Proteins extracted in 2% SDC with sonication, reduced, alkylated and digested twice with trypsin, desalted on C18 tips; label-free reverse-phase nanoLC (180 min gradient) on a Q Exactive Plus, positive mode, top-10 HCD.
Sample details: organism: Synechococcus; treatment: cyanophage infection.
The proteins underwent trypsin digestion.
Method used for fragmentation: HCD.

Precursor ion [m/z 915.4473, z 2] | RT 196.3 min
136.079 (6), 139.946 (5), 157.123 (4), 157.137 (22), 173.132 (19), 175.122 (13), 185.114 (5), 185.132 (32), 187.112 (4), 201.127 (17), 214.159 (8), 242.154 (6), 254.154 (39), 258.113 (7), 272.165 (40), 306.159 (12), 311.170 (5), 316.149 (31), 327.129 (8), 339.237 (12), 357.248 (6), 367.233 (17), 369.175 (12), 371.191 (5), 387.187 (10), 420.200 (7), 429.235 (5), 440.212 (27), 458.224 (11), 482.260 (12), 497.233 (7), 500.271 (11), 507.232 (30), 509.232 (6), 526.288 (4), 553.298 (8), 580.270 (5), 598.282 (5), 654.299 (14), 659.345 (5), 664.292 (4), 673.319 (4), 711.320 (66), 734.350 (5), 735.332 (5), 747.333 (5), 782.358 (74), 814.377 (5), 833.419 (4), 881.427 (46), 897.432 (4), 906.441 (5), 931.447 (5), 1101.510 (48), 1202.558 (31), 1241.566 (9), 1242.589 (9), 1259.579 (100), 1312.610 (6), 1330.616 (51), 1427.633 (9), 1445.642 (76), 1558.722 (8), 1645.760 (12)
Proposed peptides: not identified